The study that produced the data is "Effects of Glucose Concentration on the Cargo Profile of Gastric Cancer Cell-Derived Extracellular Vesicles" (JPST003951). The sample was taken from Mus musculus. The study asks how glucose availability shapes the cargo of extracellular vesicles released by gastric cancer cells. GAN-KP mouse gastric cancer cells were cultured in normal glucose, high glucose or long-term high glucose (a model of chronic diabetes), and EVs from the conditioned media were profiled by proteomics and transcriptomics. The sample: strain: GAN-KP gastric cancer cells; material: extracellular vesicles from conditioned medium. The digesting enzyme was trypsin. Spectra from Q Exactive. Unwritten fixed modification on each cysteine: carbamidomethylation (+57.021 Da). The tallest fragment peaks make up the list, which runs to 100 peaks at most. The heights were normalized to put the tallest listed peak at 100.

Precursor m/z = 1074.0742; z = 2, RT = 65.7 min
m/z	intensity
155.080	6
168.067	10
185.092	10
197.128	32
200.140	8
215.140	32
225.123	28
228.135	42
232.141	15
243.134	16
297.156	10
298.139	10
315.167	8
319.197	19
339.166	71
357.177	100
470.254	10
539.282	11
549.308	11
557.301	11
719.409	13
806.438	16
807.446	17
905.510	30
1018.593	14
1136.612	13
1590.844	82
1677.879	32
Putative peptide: EINLSPDSSSVIVSGLMVATK [99%]
Modified residues: none; Elemental formula: C92H159N23O33S; Precursor mass error: +6.8 ppm; Bonds covered: 10 of 20; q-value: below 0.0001; From protein: Fibronectin (Fn1, P11276); Taxon: Mus musculus; Measured neutral mass: 2146.134 Da; Order taken from the database: E1-I2, P6-V11, G15-L16, M17-V18, A19-K21
Ion assignments: 185.092 (int SP), 200.140 (int IN-CO), 215.140 (a2), 225.123 (b2-H2O), 228.135 (int IN), 243.134 (b2), 297.156 (int NLS-H2O), 315.167 (int NLS), 319.197 (y3), 339.166 (b3-H2O), 357.177 (b3), 470.254 (b4), 539.282 (b5-H2O), 549.308 (y5), 557.301 (b5), 719.409 (y7), 806.438 (y8), 807.446 (y8 iso1), 905.510 (y9), 1018.593 (y10), 1590.844 (y16), 1677.879 (y17)